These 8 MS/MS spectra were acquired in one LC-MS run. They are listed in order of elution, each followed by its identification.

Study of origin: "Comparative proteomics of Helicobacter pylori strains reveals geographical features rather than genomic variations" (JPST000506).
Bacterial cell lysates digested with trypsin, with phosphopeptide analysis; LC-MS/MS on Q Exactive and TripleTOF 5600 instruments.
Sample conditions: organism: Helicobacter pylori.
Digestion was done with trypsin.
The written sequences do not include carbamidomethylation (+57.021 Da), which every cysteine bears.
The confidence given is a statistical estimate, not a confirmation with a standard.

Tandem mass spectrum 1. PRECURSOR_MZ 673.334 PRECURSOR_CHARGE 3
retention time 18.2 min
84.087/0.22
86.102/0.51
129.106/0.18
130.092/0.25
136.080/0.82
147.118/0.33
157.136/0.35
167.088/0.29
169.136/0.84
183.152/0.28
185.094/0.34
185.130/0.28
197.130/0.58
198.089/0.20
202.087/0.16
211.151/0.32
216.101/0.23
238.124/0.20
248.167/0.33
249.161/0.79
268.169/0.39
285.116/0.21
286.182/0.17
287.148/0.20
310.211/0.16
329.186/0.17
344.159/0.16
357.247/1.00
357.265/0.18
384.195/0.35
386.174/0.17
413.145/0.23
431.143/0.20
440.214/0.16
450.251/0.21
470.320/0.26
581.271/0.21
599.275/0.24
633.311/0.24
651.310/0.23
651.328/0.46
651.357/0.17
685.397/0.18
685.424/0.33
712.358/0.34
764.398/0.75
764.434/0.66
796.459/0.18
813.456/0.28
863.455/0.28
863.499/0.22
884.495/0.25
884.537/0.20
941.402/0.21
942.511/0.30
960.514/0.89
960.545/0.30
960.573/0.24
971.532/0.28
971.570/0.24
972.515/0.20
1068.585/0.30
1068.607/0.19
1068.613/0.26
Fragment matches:
y1-H2O 129.106
y1-NH3 130.092
y1 147.118
a2 157.136
b2 185.130
y2 248.167
b3-H2O 268.169
b3 286.182
int. PVL 310.211
int. TANG 344.159
y4 450.251
y6-H2O 633.311
y6 651.328
b8-H2O 712.358
y7 764.398
y8 863.499
b11-H2O 941.402
y9-H2O 942.511
y9 960.545
Peptide call: ALTANGSDGDGVPVLSNTTTK, probability 90%

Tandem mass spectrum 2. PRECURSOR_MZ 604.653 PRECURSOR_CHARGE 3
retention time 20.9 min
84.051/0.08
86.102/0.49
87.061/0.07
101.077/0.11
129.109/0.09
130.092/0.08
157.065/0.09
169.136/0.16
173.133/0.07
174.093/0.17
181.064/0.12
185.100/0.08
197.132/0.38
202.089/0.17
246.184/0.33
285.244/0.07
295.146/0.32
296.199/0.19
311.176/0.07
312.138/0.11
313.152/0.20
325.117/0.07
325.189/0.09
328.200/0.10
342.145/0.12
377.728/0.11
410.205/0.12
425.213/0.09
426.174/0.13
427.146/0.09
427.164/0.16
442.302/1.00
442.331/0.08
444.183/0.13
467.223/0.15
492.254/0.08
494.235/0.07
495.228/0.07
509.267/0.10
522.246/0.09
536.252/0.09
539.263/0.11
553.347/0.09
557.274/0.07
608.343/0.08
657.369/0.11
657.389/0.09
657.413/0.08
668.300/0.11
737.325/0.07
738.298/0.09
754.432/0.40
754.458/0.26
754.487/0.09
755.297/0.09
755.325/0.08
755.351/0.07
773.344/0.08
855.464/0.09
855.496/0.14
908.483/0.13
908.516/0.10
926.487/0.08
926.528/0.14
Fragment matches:
y3^2 173.133
a2 174.093
b2 202.089
y2 246.184
int. PSQ-H2O 295.146
int. PVV 296.199
int. PSQ 313.152
int. QPV 325.189
y7^2 377.728
int. PSQP 410.205
b6-H2O 426.174
b6-NH3 427.164
y4 442.302
b6 444.183
int. PSQPV 509.267
b7-H2O 539.263
y5-NH3 553.347
b7 557.274
int. PSQPVV 608.343
y6 657.389
b8-H2O 668.300
y7 754.458
b9-H2O 755.325
b9 773.344
y8 855.496
y9-H2O 908.516
y9 926.528
Peptide call: NSGGAGLESIATPSQPVVK, probability 99%

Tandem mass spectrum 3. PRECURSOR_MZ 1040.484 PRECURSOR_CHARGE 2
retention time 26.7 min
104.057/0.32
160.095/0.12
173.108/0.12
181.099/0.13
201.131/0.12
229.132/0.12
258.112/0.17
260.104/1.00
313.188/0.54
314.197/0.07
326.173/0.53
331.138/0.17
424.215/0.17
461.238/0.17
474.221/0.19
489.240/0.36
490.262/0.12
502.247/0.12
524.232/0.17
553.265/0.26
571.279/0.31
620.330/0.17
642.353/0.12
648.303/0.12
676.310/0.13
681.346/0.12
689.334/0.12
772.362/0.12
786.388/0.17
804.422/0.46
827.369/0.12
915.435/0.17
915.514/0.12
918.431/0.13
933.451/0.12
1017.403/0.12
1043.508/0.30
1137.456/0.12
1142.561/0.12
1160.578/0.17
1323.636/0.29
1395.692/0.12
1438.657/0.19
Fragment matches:
int. QE 258.112
b2 260.104
int. PSK 313.188
int. PSK isotope 314.197
int. PLD 326.173
b3 331.138
y4-H2O 474.221
int. PLDY 489.240
int. PSKEE 571.279
y5 620.330
b6 642.353
y6-H2O 689.334
y7-H2O 786.388
y7 804.422
y8-H2O 915.435
y8 933.451
y9-H2O 1043.508
y10-H2O 1142.561
y10 1160.578
y11 1323.636
y12 1438.657
Peptide call: MQATPLDYVQEPSKEESK, probability 90%

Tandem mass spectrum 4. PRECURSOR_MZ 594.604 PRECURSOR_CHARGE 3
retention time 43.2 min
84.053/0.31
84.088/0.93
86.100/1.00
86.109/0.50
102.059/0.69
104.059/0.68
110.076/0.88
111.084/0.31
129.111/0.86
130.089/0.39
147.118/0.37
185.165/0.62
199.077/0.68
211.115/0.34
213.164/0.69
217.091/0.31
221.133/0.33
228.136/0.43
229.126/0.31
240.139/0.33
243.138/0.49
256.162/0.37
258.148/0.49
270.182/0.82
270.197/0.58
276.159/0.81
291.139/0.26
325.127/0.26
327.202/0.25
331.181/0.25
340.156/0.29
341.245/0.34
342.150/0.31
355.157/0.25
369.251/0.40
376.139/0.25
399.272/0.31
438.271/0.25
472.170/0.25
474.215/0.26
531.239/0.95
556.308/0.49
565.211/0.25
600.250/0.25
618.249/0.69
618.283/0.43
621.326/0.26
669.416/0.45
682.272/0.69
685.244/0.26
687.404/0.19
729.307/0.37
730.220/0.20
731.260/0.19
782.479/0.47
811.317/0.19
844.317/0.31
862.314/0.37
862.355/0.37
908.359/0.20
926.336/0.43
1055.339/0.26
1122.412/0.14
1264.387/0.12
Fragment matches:
y1-NH3 130.089
y1 147.118
a2 185.165
b2 213.164
int. VGV 256.162
y2-H2O 258.148
b3 270.182
y2 276.159
int. VLN 327.202
b4 369.251
y4-CH4SO 474.215
y5-CH4SO 531.239
y6-CH4SO 618.283
y6 682.272
y7 811.317
y8-CH4SO 862.355
y8-H2O 908.359
y8 926.336
Peptide call: LVGVLNMEDESGM[Oxidation]DEK, probability 99%

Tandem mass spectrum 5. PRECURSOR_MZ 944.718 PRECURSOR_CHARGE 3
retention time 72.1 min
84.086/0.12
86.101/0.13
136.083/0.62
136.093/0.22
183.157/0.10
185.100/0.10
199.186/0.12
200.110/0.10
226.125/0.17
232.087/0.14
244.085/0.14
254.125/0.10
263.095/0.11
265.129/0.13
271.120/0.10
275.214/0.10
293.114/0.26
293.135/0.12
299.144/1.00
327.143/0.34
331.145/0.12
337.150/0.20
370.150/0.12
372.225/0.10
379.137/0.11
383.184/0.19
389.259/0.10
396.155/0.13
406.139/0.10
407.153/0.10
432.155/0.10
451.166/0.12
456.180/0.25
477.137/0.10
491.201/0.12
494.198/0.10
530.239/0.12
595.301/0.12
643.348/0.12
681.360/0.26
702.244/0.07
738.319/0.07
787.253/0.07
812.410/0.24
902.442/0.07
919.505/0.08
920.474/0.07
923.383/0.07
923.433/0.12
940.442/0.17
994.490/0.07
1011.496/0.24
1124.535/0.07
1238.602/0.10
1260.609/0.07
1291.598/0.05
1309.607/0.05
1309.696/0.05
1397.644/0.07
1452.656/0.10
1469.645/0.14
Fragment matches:
y2 275.214
a2 299.144
b2 327.143
int. AQM 331.145
y3-NH3 372.225
y3 389.259
int. YEN 407.153
b3 456.180
y5 681.360
y6 812.410
y7-NH3 923.433
y7 940.442
y8-NH3 994.490
y8 1011.496
y9 1124.535
y10 1238.602
y11-H2O 1291.598
y11 1309.696
y12-NH3 1452.656
y12 1469.645
Peptide call: YYEMGCSGGDATACANLAQMYENKK, probability 99%

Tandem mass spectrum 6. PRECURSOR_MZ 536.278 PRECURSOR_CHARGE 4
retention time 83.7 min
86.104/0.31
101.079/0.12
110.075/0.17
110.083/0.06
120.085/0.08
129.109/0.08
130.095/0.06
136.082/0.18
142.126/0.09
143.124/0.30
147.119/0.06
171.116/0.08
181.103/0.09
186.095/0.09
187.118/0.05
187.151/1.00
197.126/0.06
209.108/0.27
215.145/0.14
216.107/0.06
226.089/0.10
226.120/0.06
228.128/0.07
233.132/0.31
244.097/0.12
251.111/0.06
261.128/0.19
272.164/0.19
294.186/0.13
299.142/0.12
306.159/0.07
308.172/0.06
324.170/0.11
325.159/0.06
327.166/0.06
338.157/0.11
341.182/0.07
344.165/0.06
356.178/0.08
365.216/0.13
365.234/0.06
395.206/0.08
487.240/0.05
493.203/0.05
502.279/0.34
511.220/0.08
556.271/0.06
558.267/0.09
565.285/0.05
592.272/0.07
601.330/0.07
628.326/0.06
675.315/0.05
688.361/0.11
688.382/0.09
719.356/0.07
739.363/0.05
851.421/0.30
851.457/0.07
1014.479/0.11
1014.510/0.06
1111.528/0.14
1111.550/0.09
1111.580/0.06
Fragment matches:
y1 147.119
a2 187.151
b2-H2O 197.126
b2 215.145
b3 272.164
y2 294.186
int. SVH-H2O 306.159
int. VHA 308.172
int. SVH 324.170
int. HAF 356.178
y3 365.216
int. SVHA 395.206
int. YSVH 487.240
y4 502.279
int. PYYS 511.220
y9^2 556.271
y5 601.330
b7-H2O 628.326
y6 688.382
y7 851.457
y8 1014.510
y9 1111.550
b12-NH3 1111.580
Peptide call: TIGISSSVANTPYYSVHAFK, probability 99%

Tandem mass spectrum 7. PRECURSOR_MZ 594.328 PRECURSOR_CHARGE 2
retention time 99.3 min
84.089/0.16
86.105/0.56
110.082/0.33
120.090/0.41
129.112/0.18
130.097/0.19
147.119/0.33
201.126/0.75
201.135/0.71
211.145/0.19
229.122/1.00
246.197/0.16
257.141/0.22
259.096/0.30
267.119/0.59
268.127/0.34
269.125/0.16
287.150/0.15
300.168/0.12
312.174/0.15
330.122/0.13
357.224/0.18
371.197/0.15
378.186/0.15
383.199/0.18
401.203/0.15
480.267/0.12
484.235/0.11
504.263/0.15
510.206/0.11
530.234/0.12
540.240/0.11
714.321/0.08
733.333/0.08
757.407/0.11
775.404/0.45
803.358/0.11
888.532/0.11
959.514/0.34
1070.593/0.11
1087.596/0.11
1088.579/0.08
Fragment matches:
a2 201.126
b2 229.122
y5-H2O^2 300.168
y3-H2O 357.224
int. ASLE 401.203
y9^2 480.267
y4 504.263
y7-H2O 757.407
y7 775.404
y8 888.532
y9 959.514
Peptide call: DLALASLEEVK, probability 90%

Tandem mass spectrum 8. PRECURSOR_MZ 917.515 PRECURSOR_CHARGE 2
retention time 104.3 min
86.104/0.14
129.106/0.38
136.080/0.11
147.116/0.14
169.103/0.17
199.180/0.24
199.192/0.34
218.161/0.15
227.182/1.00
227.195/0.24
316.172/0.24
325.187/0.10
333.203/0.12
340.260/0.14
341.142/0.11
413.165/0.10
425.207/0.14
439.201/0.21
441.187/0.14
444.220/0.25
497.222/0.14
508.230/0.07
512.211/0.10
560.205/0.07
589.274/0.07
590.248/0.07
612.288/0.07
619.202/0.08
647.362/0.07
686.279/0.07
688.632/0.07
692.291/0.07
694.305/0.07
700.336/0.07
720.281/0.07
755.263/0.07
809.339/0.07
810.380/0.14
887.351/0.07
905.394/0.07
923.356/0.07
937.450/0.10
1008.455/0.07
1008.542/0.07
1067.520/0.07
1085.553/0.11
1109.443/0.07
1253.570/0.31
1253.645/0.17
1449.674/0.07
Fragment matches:
y1-H2O 129.106
imm Y 136.080
y1 147.116
a2 199.180
y2 218.161
b2 227.182
int. PAF 316.172
b3 340.260
int. FQY 439.201
y6 647.362
y9-H2O 1067.520
y9 1085.553
y11 1253.645
Peptide call: ILLLKPAFQYSDNIAK, probability 90%